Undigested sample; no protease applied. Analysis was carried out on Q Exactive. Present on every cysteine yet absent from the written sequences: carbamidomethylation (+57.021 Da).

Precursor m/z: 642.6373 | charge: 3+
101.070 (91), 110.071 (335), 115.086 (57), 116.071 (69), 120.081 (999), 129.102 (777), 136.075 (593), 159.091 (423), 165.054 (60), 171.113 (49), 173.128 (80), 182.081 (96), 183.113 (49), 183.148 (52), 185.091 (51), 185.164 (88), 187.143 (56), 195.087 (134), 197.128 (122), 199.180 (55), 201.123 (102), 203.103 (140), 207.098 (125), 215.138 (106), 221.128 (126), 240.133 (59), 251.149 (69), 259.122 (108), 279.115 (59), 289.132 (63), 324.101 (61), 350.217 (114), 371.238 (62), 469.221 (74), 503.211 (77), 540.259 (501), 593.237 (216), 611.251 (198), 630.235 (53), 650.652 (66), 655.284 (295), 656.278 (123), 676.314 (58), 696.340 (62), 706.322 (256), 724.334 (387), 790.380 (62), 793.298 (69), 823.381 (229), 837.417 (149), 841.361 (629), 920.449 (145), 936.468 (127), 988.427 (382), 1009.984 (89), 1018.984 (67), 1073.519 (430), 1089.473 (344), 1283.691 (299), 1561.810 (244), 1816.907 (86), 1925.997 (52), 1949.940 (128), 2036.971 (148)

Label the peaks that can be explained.
120.081 (immonium F) | 841.361 (y6) | 136.075 (immonium Y) | 540.259 (y4) | 159.091 (immonium W) | 724.334 (b9) | 988.427 (y7) | 1089.473 (y8) | 110.071 (immonium H) | 655.284 (y5) | 706.322 (b9-18) | 593.237 (b8-18) | 611.251 (b8) | 837.417 (b10) | 920.449 (b11-18) | 195.087 (b2) | 197.128 (internal-LT-18) | 215.138 (internal-LT) | 201.123 (internal-SI) | 182.081 (y1) | 173.128 (internal-SI-28) | 469.221 (y3) | 696.340 (a9) | 187.143 (internal-LT-28) | 183.113 (internal-SI-18)

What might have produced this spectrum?
1. GHGAGGSSILTFWDARMY, 99%